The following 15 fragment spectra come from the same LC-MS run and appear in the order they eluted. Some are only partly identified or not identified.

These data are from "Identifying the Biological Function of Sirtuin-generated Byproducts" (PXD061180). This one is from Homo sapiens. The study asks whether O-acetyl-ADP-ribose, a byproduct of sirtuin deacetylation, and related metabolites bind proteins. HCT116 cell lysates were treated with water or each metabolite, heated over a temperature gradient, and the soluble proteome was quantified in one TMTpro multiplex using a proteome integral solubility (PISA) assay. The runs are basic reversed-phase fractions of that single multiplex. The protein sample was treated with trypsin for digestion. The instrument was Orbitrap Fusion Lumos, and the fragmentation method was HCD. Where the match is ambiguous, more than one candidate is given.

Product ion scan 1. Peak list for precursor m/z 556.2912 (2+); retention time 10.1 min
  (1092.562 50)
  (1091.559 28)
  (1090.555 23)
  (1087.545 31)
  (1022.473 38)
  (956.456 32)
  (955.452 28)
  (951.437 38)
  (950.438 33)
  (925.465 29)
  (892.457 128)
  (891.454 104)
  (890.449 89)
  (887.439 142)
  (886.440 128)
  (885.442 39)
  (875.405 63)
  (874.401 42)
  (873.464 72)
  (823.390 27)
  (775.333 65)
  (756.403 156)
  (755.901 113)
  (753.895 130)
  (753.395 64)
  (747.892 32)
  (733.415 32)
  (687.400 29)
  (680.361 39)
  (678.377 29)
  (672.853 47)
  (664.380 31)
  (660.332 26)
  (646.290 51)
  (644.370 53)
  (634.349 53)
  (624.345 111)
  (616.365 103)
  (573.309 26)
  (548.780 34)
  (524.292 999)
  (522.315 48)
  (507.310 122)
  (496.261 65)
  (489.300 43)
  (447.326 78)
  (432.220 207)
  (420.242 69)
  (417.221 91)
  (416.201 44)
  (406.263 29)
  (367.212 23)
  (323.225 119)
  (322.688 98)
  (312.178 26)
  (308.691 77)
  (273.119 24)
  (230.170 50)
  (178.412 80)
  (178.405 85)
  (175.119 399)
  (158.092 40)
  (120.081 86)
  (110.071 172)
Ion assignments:
175.119 → y1
432.220 → y4
660.332 → y6
680.361 → b3
158.092 → y1-17
273.119 → y2-17
616.365 → b3-64
687.400 → b4-64
873.464 → b6-64
524.292 → precursor-64^2
Best match: (+304.21)-M(+15.99)IDAADR - tentative

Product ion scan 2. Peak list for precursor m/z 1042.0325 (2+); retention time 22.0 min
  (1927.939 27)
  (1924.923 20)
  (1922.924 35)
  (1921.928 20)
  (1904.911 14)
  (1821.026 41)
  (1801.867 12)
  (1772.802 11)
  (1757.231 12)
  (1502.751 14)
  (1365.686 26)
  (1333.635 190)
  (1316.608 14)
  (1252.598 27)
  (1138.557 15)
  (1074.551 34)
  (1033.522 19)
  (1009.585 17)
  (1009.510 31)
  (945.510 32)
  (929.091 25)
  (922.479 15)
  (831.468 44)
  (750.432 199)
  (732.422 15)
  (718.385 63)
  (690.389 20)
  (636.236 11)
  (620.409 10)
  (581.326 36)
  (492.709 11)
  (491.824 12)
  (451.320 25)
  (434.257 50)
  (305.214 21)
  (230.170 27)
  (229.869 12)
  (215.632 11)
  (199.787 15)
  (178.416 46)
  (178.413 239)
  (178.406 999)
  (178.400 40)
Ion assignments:
451.320 → y1
750.432 → y4
922.479 → y6
1009.510 → y7
1138.557 → y8
1252.598 → y9
1365.686 → y10
1502.751 → y11
434.257 → b1
581.326 → b2
718.385 → b3
831.468 → b4
945.510 → b5
1074.551 → b6
1333.635 → b9
732.422 → y4-18
1316.608 → b9-17
690.389 → a3
1033.522 → precursor-17^2
305.214 → cleaved tag
Best match: (+304.21)-EFHLNESGDPS(+27.99)SK(+304.21) - tentative; alternatively (+304.21)-EFHLNESGDPSS(+27.99)K(+304.21) - tentative
Too few site-determining ions to place the modification firmly.

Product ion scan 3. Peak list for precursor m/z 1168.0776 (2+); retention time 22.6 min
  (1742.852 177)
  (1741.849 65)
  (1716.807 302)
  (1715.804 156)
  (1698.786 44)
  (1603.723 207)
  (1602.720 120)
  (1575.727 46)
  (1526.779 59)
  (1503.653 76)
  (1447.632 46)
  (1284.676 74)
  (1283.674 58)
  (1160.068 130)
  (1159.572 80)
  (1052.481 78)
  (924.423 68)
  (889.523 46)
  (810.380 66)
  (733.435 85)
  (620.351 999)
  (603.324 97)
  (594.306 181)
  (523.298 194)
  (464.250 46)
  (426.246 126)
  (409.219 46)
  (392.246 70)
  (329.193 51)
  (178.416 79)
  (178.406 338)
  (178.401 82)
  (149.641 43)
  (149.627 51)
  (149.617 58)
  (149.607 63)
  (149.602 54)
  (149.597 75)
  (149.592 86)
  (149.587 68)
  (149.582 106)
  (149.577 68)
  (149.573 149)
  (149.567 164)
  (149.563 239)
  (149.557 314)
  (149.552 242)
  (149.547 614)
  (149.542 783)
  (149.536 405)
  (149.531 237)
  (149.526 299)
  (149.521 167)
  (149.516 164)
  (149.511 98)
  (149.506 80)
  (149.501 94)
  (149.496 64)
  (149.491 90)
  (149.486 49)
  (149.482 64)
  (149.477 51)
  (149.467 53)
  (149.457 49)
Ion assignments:
329.193 → y3
426.246 → y4
523.298 → y5
620.351 → y6
733.435 → y7
889.523 → y9
1283.674 → y13
1741.849 → y17
392.246 → b1
594.306 → b3
810.380 → b5
924.423 → b6
1052.481 → b7
1503.653 → b12
1602.720 → b13
1715.804 → b14
409.219 → y4-17
603.324 → y6-17
1698.786 → b14-17
1159.572 → precursor-17^2
1160.068 → precursor-17^2 isotope
1284.676 → y13 isotope
1603.723 → b13 isotope
1716.807 → b14 isotope
Best match: (+304.21)-SSDSENQGSYSGVIPPPPGR - confident
Modifications: a TMTpro tag on the N-terminus
Chemical formula: C93[13C]7H156N26[15N]2O36
Intensity explained: 36%
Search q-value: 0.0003
Species: Homo sapiens
Peptide ends: one end was not made by the enzyme

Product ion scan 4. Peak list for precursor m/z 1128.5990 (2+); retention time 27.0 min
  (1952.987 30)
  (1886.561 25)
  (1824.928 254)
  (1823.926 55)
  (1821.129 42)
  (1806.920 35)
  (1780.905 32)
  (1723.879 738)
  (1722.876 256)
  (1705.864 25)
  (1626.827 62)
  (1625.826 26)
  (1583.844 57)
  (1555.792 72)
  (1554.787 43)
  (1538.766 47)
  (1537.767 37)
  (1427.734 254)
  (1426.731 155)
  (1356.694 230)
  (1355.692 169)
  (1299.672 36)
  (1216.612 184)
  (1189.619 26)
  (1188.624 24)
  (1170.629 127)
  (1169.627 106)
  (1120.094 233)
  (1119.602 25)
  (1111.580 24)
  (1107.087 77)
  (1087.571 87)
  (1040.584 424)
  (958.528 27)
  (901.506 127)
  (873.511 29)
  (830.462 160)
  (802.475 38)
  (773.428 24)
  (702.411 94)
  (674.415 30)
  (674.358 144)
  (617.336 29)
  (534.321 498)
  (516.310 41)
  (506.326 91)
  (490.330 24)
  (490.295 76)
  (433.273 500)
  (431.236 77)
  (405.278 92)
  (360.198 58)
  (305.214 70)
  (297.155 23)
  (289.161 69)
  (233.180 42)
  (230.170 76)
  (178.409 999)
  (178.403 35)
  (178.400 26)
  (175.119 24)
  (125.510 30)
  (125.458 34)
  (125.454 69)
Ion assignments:
175.119 → y1
289.161 → y3
360.198 → y4
431.236 → y5
617.336 → y7
674.358 → y8
773.428 → y9
1040.584 → y12
1169.627 → y13
1355.692 → y15
1554.787 → y17
1625.826 → y18
1722.876 → y19
1823.926 → y20
433.273 → b1
534.321 → b2
702.411 → b4
830.462 → b5
901.506 → b6
958.528 → b7
1087.571 → b8
1216.612 → b9
1537.767 → y17-17
1705.864 → y19-17
516.310 → b2-18
405.278 → a1
506.326 → a2
674.415 → a4
802.475 → a5
873.511 → a6
1188.624 → a9
1119.602 → precursor-18^2
1120.094 → precursor-17^2
297.155 → int. PAQ
305.214 → cleaved tag
1170.629 → y13 isotope
1189.619 → a9 isotope
1356.694 → y15 isotope
1538.766 → y17-17 isotope
1555.792 → y17 isotope
Best match: (+304.21)-QTPAQAGEEPLGVGSVAAGGR - confident
Modifications: a TMTpro tag on the N-terminus
Chemical formula: C89[13C]7H159N27[15N]2O33
Intensity explained: 58%
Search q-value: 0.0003
Species: Homo sapiens
Peptide ends: one end was not made by the enzyme

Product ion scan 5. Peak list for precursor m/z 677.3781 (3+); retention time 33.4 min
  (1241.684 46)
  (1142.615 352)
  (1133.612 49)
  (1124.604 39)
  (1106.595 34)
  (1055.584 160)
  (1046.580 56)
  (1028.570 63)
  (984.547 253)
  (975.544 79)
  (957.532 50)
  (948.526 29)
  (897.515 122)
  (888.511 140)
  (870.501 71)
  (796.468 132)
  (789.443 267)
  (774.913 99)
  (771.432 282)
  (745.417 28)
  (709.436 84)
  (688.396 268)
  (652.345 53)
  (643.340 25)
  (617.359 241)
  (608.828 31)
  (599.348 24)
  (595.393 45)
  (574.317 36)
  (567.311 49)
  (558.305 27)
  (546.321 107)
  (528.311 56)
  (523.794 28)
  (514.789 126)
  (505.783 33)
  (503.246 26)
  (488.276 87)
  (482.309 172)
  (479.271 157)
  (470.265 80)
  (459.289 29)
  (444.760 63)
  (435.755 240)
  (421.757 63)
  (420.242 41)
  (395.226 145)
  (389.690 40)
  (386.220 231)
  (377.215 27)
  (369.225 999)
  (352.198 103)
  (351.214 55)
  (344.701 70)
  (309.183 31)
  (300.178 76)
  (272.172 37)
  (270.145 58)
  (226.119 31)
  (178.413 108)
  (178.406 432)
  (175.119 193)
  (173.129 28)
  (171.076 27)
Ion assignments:
175.119 → y1
272.172 → y2
369.225 → y3
482.309 → y4
595.393 → y5
709.436 → y6
796.468 → y7
897.515 → y8
984.547 → y9
1055.584 → y10
1142.615 → y11
1241.684 → y12
459.289 → b2
546.321 → b3
617.359 → b4
688.396 → b5
789.443 → b6
888.511 → b7
975.544 → b8
1046.580 → b9
1133.612 → b10
351.214 → y3-18
352.198 → y3-17
1124.604 → y11-18
528.311 → b3-18
599.348 → b4-18
771.432 → b6-18
870.501 → b7-18
957.532 → b8-18
1028.570 → b9-18
Best match: (+304.21)-PGSAATVSASTSNIIPPR - confident
Modifications: a TMTpro tag on the N-terminus
Chemical formula: C81[13C]7H149N23[15N]2O29
Intensity explained: 63%
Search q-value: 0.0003
Species: Homo sapiens

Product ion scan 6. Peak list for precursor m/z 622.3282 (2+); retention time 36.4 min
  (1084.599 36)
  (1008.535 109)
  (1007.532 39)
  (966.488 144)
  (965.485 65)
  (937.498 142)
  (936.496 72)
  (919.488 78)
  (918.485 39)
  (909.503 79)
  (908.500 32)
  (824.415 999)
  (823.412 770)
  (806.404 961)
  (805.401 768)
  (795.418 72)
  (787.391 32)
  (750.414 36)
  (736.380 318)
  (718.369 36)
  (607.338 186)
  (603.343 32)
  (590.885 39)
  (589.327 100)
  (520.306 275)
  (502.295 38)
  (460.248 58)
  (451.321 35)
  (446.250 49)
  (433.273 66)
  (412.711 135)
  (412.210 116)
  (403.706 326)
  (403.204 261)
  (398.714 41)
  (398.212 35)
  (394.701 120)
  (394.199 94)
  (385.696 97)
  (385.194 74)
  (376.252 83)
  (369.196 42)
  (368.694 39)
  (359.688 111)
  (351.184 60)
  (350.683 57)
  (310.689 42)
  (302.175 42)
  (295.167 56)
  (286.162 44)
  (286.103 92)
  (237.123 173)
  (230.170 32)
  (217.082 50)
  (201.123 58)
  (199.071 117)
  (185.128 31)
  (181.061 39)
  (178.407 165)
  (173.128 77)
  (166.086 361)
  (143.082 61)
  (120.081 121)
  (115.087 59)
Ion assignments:
166.086 → y1
237.123 → y2
376.252 → b1
433.273 → b2
520.306 → b3
607.338 → b4
736.380 → b5
823.412 → b6
936.496 → b7
1007.532 → b8
502.295 → b3-18
589.327 → b4-18
718.369 → b5-18
805.401 → b6-18
918.485 → b7-18
795.418 → a6
908.500 → a7
120.081 → imm F
Best match: (+304.21)-AGSSESIAAF - confident
Modifications: a TMTpro tag on the N-terminus
Chemical formula: C48[13C]7H87N11[15N]2O19
Intensity explained: 39%
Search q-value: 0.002
Species: Homo sapiens
Peptide ends: one end was not made by the enzyme

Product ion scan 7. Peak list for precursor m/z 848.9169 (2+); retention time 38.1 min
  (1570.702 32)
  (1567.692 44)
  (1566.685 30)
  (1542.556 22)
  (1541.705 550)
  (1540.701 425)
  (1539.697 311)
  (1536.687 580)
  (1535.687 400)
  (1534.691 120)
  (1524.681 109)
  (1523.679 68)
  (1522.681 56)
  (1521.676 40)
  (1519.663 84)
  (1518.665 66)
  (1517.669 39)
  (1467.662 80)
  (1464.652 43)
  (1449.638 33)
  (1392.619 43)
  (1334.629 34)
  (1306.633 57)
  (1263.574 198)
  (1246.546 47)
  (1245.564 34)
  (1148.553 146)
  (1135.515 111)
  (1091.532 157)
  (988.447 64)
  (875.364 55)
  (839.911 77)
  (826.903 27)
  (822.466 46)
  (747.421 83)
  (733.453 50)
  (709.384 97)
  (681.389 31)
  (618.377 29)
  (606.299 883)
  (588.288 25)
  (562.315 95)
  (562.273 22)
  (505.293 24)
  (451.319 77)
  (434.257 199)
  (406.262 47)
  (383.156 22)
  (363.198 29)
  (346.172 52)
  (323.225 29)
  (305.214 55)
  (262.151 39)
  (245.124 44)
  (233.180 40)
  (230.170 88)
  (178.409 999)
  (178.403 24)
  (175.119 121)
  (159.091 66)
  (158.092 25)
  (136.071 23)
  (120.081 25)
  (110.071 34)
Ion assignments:
175.119 → y1
262.151 → y2
363.198 → y3
606.299 → y5
875.364 → y8
988.447 → y9
1135.515 → y10
1263.574 → y11
434.257 → b1
562.315 → b2
709.384 → b3
822.466 → b4
1091.532 → b7
1148.553 → b8
1334.629 → b9
158.092 → y1-17
245.124 → y2-17
346.172 → y3-17
588.288 → y5-18
1245.564 → y11-18
1246.546 → y11-17
406.262 → a1
681.389 → a3
1306.633 → a9
839.911 → precursor-18^2
383.156 → int. LDGD(-18.01)
120.081 → imm F
159.091 → imm W
305.214 → cleaved tag
Best match: (+304.21)-EQFLDGD(-18.01)GWTSR - tentative; alternatively (+304.21)-EQFLD(-18.01)GDGWTSR - tentative
Too few site-determining ions to place the modification firmly.
Species: Homo sapiens

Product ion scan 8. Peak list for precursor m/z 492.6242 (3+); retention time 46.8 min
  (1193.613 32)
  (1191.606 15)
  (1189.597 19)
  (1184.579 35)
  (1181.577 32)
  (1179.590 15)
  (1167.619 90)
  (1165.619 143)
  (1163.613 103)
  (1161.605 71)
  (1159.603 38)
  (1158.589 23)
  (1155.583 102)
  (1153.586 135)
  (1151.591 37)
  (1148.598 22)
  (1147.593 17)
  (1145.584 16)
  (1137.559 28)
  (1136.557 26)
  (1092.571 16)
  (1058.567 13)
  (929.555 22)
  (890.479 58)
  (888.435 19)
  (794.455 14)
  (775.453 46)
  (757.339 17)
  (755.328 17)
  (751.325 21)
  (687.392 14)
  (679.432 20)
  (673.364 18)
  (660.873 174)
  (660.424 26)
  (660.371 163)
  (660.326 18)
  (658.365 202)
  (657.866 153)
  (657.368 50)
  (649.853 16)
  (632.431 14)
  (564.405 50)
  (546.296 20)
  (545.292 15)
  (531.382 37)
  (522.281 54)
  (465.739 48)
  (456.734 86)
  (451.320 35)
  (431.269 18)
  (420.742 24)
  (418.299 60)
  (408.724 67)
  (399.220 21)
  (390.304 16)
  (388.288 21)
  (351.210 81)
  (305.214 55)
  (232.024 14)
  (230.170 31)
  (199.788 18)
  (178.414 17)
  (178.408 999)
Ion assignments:
451.320 → y1
564.405 → y2
351.210 → y3^2
408.724 → y4^2
1058.567 → y6
418.299 → b1
531.382 → b2
660.424 → b3
775.453 → b4
390.304 → a1
632.431 → a3
305.214 → cleaved tag
Best match: (+304.21)-ILEDDLK(+304.21) and a sodium ion in place of a proton (+21.982 Da), position not fixed by the fragments - tentative

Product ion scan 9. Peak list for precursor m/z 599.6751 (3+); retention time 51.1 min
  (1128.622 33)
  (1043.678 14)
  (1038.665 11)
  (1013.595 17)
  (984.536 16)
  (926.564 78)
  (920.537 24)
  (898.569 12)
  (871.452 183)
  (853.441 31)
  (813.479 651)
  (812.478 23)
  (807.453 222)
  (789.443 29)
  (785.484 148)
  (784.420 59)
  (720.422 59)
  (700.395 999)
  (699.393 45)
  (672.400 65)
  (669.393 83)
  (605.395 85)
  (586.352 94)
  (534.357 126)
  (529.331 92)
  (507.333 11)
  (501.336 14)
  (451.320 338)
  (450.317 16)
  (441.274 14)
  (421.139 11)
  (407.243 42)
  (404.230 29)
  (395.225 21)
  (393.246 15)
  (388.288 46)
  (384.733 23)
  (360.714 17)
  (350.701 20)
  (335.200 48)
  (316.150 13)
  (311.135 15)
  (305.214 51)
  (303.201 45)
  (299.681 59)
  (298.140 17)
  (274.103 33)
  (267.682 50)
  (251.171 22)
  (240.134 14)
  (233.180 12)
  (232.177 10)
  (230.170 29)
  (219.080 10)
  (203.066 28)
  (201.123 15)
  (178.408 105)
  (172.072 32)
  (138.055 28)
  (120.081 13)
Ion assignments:
451.320 → y1
299.681 → y2^2
669.393 → y3
335.200 → y3^2
784.420 → y4
871.452 → y5
984.536 → y6
529.331 → b2
586.352 → b3
700.395 → b4
813.479 → b5
926.564 → b6
1013.595 → b7
1128.622 → b8
534.357 → y2-64
267.682 → y2-64^2
605.395 → y3-64
303.201 → y3-64^2
720.422 → y4-64
807.453 → y5-64
853.441 → y5-18
920.537 → y6-64
501.336 → a2
672.400 → a4
785.484 → a5
898.569 → a6
172.072 → int. GN
201.123 → int. IS
203.066 → int. SD
219.080 → int. AM(+15.99)
274.103 → int. SDA
298.140 → int. ISD-18
316.150 → int. ISD
421.139 → int. SDAM(+15.99)
305.214 → cleaved tag
Best match: (+304.21)-E(-18.01)IGNIISDAM(+15.99)K(+304.21) - fairly confident
Modifications: a TMTpro tag on the N-terminus, dehydration on E1, oxidation on M10 and a TMTpro tag on K11
Chemical formula: C66[13C]14H135N15[15N]4O24S
Intensity explained: 86%
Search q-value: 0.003
Species: Homo sapiens

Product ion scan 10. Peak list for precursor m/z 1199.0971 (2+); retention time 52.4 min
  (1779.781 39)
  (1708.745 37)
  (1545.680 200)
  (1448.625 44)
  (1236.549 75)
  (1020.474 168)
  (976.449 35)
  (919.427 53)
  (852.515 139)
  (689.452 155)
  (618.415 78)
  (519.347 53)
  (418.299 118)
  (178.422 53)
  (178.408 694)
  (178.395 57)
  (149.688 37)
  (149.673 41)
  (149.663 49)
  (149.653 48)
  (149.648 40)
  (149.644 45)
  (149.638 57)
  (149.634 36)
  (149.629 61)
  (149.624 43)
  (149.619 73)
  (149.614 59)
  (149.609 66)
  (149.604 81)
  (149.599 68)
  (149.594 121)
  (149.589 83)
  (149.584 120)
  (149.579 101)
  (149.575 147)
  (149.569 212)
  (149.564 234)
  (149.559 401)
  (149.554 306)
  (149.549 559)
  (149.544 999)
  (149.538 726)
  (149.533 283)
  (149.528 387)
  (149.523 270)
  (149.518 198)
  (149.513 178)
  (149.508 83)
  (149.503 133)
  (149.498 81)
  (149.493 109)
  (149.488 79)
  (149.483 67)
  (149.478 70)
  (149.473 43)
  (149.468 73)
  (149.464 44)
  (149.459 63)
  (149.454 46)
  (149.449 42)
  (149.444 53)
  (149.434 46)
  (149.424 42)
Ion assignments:
919.427 → y8
1020.474 → y9
1236.549 → y11
1448.625 → y13
1545.680 → y14
1708.745 → y15
1779.781 → y16
418.299 → b1
519.347 → b2
618.415 → b3
689.452 → b4
852.515 → b5
Best match: (+304.21)-ITVAYPPDTDTPGFAEENR - fairly confident
Modifications: a TMTpro tag on the N-terminus
Chemical formula: C100[13C]7H162N24[15N]2O36
Intensity explained: 13%
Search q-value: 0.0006
Species: Homo sapiens
Peptide ends: one end was not made by the enzyme

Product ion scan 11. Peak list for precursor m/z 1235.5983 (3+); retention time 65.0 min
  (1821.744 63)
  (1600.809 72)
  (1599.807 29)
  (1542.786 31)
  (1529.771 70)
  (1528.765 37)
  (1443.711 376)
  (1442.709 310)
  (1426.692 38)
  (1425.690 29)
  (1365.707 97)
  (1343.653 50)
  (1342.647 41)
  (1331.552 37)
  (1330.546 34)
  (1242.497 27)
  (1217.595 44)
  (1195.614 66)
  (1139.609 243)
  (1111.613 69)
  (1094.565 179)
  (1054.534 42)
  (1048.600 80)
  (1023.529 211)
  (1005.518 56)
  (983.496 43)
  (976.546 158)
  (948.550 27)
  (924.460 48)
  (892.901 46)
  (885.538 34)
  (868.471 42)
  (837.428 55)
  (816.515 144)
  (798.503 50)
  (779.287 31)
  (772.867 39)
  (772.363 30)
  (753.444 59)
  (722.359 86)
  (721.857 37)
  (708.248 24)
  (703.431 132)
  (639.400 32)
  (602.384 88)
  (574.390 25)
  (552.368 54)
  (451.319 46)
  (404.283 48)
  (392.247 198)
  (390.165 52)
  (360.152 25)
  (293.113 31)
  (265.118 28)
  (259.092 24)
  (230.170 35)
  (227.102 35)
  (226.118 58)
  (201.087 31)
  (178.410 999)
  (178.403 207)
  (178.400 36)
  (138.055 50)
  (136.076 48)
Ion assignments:
451.319 → y1
552.368 → y2
639.400 → y3
753.444 → y4
868.471 → y5
983.496 → y6
1054.534 → y7
1217.595 → y8
404.283 → b1
837.428 → b6
924.460 → b7
1023.529 → b8
1094.565 → b9
1195.614 → b10
1342.647 → b11
1425.690 → y10-18
1005.518 → b8-18
390.165 → int. PQ(+0.98)Y
136.076 → imm Y
1343.653 → b11 isotope
1426.692 → y10-18 isotope
Best match: (+304.21)-VSGSSDSVATM(+15.99)NSEEFVLVPQ(+0.98)YADDNSTK(+304.21) selected as M+2 - tentative; alternatively (+304.21)-VSGSSDSVATM(+15.99)N(+0.98)SEEFVLVPQYADDNSTK(+304.21) selected as M+2 - doubtful; alternatively (+304.21)-VSGSSDSVATM(+15.99)NSEEFVLVPQYADDNSTK(+304.21) selected as M+3 - doubtful
A deamidated peptide is hard to tell from a heavier isotope of the unmodified one.
Species: Homo sapiens

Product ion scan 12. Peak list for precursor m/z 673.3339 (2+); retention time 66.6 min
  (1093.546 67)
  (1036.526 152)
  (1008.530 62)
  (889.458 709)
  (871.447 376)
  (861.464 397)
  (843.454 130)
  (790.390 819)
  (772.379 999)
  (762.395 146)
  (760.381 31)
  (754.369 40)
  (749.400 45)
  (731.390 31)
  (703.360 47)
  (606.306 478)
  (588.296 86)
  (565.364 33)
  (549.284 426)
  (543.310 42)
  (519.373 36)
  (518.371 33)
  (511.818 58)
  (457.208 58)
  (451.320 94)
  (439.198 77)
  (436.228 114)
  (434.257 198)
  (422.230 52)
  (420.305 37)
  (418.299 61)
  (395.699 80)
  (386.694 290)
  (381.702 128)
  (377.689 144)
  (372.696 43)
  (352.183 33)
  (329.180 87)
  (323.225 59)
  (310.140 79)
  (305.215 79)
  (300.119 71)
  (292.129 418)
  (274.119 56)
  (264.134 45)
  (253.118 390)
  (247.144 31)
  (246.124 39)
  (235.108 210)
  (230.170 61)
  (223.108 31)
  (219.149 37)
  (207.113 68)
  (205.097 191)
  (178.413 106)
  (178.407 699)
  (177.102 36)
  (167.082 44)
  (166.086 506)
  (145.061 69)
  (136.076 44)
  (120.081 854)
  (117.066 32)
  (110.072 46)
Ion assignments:
166.086 → y1
253.118 → y2
310.140 → y3
457.208 → y4
434.257 → b1
549.284 → b2
606.306 → b3
703.360 → b4
790.390 → b5
889.458 → b6
1036.526 → b7
1093.546 → b8
235.108 → y2-18
292.129 → y3-18
439.198 → y4-18
588.296 → b3-18
772.379 → b5-18
871.447 → b6-18
762.395 → a5
861.464 → a6
1008.530 → a7
117.066 → int. GS-28
145.061 → int. GS
177.102 → int. FG-28
205.097 → int. FG
219.149 → int. VF-28
247.144 → int. VF
120.081 → imm F
305.215 → cleaved tag
Best match: (+304.21)-EDGPSVFGSF - confident
Modifications: a TMTpro tag on the N-terminus
Chemical formula: C55[13C]7H89N11[15N]2O20
Intensity explained: 73%
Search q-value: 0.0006
Species: Homo sapiens
Peptide ends: one end was not made by the enzyme

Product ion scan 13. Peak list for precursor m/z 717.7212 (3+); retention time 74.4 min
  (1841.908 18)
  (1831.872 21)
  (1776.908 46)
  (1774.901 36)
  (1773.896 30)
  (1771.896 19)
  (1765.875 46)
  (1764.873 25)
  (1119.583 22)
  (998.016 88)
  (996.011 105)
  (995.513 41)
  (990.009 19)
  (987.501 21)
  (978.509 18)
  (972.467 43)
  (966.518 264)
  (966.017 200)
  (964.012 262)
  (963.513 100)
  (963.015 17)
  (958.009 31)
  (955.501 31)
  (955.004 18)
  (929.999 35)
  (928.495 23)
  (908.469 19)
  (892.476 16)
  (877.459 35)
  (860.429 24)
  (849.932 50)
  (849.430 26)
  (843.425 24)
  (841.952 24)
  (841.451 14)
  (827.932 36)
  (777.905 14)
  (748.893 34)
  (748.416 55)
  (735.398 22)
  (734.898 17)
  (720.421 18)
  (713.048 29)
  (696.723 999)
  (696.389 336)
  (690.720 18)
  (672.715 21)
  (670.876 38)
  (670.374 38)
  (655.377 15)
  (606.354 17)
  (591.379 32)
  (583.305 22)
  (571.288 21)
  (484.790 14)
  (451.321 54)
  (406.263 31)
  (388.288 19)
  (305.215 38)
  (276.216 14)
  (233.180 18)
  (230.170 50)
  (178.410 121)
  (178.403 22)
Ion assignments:
451.321 → y1
655.377 → y3
406.263 → b1
748.416 → b4
877.459 → b5
591.379 → y3-64
860.429 → b5-17
720.421 → a4
696.389 → precursor-64^3
305.215 → cleaved tag
Best match: (+304.21)-TLNDELEIIEGM(+15.99)K(+304.21) with a sodium ion in place of a proton (+21.982 Da); the site is not settled - tentative

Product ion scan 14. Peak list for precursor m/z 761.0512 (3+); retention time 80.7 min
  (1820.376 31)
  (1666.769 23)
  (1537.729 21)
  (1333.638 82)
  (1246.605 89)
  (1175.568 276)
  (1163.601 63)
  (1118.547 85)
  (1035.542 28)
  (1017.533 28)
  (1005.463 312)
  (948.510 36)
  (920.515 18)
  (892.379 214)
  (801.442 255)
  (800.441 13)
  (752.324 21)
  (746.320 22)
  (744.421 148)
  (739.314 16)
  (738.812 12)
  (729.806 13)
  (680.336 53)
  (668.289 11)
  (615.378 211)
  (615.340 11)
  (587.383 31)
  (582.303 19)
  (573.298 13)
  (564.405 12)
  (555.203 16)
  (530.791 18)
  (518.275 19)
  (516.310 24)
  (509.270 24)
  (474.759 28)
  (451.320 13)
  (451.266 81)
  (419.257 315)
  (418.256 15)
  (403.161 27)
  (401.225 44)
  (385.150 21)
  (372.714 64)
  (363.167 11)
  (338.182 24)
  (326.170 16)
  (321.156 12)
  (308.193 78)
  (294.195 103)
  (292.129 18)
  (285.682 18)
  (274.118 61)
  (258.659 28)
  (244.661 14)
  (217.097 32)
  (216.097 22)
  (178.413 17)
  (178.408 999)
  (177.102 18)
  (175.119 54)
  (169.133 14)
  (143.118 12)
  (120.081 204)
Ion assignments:
175.119 → y1
338.182 → y2
451.266 → y3
680.336 → y5
892.379 → y7
1005.463 → y8
1118.547 → y9
1175.568 → y10
1246.605 → y11
1333.638 → y12
1537.729 → y14
1666.769 → y15
419.257 → b1
516.310 → b2
615.378 → b3
744.421 → b4
801.442 → b5
948.510 → b6
1035.542 → b7
1163.601 → b9
321.156 → y2-17
1017.533 → b7-18
587.383 → a3
920.515 → a6
216.097 → int. SAG
274.118 → int. GFS-18
292.129 → int. GFS
326.170 → int. PVE
363.167 → int. GFSA
120.081 → imm F
Best match: (+304.21)-NPVEGFSAGLIDD(-18.01)NDLYR - tentative; alternatively (+304.21)-NPVEGFSAGLID(-18.01)DNDLYR - tentative
Too few site-determining ions to place the modification firmly.
Species: Homo sapiens

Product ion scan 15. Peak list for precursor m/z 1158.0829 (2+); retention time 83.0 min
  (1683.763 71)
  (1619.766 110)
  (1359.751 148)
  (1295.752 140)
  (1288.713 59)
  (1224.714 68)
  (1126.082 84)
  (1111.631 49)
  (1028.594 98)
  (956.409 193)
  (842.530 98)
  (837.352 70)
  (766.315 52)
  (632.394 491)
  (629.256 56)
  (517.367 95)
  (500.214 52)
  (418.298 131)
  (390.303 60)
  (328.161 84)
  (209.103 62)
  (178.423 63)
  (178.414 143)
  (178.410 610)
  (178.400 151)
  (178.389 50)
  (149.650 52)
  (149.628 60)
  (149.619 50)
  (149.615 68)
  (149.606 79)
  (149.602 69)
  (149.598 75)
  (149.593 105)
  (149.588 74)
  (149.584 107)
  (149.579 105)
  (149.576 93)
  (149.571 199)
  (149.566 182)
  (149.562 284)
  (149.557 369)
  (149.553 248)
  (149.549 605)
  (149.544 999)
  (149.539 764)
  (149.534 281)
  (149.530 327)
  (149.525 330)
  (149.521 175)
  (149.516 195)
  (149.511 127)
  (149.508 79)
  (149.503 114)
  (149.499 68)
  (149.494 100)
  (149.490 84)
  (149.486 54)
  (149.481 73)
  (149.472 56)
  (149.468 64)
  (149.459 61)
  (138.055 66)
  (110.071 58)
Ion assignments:
328.161 → y3
956.409 → y8
1683.763 → y15
418.298 → b1
517.367 → b2
632.394 → b3
842.530 → b5
1028.594 → b7
1288.713 → b9
1359.751 → b10
1619.766 → y15-64
1111.631 → b8-64
1224.714 → b9-64
1295.752 → b10-64
390.303 → a1
1126.082 → precursor-64^2
110.071 → imm H
Best match: (+304.21)-LVDPLGEM(+15.99)LAPSWEEHAT - fairly confident
Modifications: a TMTpro tag on the N-terminus and oxidation on M8
Chemical formula: C97[13C]7H160N22[15N]2O33S
Intensity explained: 20%
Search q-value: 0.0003
Species: Homo sapiens
Peptide ends: one end was not made by the enzyme